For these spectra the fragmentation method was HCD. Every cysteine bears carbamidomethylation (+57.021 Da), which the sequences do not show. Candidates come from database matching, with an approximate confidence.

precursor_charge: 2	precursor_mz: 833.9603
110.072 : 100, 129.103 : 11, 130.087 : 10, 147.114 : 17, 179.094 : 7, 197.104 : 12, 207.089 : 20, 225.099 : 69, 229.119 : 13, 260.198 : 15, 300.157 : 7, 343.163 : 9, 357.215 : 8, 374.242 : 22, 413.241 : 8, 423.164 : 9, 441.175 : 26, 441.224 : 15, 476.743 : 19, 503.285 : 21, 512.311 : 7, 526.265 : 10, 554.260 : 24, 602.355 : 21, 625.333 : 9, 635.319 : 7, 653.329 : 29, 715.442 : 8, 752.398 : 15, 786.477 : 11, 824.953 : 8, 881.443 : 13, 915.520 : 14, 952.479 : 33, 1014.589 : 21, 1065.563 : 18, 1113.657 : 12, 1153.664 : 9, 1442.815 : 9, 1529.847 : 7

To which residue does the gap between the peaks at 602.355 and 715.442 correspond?
Here the gap is 113.087, a match for leucine or isoleucine (L/I) with its residue mass of 113.084.

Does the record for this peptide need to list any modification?
The answer is no.

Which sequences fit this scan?
HSTDLVVEAIVENLK - 0.99

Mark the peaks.
immonium H	110.07
y1-H2O+	129.10
y1-NH3+	130.09
y1+	147.11
a2+	197.10
b2-H2O+	207.09
b2+	225.10
int. DL	229.12
y2+	260.20
int. VEA	300.16
int. VEN	343.16
y3-NH3+	357.22
y3+	374.24
int. VEAI	413.24
b4-H2O+	423.16
b4+	441.18
b8++	441.22
b9++	476.74
y4+	503.29
a5+	526.27
b5+	554.26
y5+	602.36
a6+	625.33
b6-H2O+	635.32
b6+	653.33
y6+	715.44
b7+	752.40
y7+	786.48
parent-H2O++	824.95
b8+	881.44
y8+	915.52
b9+	952.48
y9+	1014.59
b10+	1065.56
y10+	1113.66
y13+	1442.82
y14+	1529.85

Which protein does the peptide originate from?
Hydroxyacyl-coenzyme A dehydrogenase, mitochondrial (HADH, Q16836), residues 111 to 125.

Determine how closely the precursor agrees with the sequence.
Using the theoretical m/z of 833.9542, one obtains an error of +7.4 ppm.

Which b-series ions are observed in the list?
b2, b4, b5, b6, b7, b8, b9 and b10.